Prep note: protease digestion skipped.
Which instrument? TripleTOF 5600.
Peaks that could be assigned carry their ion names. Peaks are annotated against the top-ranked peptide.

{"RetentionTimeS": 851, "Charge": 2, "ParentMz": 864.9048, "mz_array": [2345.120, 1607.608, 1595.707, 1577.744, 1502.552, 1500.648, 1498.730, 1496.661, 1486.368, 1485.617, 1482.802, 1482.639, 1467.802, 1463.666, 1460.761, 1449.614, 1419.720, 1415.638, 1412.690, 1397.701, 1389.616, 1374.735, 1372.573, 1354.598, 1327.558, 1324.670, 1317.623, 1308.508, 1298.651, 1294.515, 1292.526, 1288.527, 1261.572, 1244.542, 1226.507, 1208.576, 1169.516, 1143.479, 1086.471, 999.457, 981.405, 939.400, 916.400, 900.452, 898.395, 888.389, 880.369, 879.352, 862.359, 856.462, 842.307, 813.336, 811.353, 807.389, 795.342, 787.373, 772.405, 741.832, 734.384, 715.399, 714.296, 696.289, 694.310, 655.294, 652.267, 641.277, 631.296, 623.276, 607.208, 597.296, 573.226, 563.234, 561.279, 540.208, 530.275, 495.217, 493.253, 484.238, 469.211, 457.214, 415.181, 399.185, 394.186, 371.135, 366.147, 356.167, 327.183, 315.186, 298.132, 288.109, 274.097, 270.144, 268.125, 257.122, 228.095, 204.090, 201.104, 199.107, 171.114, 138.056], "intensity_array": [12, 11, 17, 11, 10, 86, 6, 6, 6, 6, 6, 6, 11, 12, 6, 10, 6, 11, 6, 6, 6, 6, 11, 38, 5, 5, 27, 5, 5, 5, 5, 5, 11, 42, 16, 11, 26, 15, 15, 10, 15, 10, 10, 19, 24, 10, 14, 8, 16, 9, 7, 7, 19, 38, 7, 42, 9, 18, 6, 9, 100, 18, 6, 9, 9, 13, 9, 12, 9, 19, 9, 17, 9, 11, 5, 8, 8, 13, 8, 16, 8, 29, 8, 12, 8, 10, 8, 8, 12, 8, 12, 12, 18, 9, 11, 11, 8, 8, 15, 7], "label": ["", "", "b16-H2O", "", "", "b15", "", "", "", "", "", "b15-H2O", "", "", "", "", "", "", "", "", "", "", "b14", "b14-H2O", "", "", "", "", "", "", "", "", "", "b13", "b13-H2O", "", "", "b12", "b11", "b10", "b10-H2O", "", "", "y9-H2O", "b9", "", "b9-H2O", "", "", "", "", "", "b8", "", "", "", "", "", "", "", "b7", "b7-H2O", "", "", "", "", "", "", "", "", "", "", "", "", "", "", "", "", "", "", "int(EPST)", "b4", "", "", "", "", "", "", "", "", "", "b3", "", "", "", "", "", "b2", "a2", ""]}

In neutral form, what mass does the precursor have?
Applying (m/z − 1.00728) × 2 yields 1727.795 Da.

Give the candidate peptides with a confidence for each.
TPAEGEEPSTSGTQQLP 0.90 / PTAEGEEPSTSGTQQLP 0.05
The order of two neighbouring residues is in doubt.

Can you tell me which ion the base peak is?
It is b7 at m/z 714.296: the first 7 residues (TPAEGEE), charge 1+.

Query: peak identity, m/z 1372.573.
The identity of the m/z 1372.573 peak is b14: the first 14 residues (TPAEGEEPSTSGTQ), charge 1+.